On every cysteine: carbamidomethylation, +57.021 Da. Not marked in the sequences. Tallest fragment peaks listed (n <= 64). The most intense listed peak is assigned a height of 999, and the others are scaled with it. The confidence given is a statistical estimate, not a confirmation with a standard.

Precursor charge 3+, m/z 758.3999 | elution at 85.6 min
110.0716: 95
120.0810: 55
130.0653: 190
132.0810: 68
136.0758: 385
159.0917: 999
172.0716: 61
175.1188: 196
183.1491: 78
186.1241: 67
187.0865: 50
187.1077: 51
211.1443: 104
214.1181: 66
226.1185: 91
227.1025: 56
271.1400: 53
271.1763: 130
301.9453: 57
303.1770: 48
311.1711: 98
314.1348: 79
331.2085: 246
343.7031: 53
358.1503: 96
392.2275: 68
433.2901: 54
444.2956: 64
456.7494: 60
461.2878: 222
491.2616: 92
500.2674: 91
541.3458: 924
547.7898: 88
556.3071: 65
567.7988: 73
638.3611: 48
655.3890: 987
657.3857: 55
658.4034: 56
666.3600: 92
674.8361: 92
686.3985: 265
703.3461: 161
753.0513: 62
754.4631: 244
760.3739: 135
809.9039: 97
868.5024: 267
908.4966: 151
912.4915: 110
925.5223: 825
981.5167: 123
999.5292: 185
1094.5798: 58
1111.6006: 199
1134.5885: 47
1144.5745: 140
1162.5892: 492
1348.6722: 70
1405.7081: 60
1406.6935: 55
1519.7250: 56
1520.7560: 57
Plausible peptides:
1) PLIHPQPESYWGNVNPIGVR (high)
Modifications: none | Explained intensity: 91% | Bonds covered: 15 of 19 | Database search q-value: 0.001 | Neutral mass: 2272.178 Da
Assignments: [(175.1188, "y1"), (331.2085, "y3"), (444.2956, "y4"), (541.3458, "y5"), (271.1763, "y5^2+"), (655.3890, "y6"), (754.4631, "y7"), (868.5024, "y8"), (925.5223, "y9"), (1111.6006, "y10"), (556.3071, "y10^2+"), (211.1443, "b2"), (461.2878, "b4"), (686.3985, "b6"), (343.7031, "b6^2+"), (392.2275, "b7^2+"), (912.4915, "b8"), (456.7494, "b8^2+"), (999.5292, "b9"), (500.2674, "b9^2+"), (1162.5892, "b10"), (1348.6722, "b11"), (674.8361, "b11^2+"), (1405.7081, "b12"), (703.3461, "b12^2+"), (1519.7250, "b13"), (760.3739, "b13^2+"), (809.9039, "b14^2+"), (638.3611, "y6-17"), (908.4966, "y9-17"), (1094.5798, "y10-17"), (547.7898, "y10-17^2+"), (981.5167, "b9-18"), (491.2616, "b9-18^2+"), (1144.5745, "b10-18"), (183.1491, "a2"), (433.2901, "a4"), (658.4034, "a6"), (1134.5885, "a10"), (172.0716, "internal-GN"), (186.1241, "internal-NV-28"), (214.1181, "internal-NV"), (226.1185, "internal-PQ"), (227.1025, "internal-PE"), (271.1400, "internal-GNV"), (311.1711, "internal-VNP"), (314.1348, "internal-PES"), (358.1503, "internal-WGN"), (110.0716, "immonium H"), (136.0758, "immonium Y"), (159.0917, "immonium W")]

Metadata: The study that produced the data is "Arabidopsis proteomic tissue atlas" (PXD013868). Taxonomy: Arabidopsis thaliana. For digestion, trypsin was used. The mass spectrometer used was Q Exactive HF, with HCD as the fragmentation method.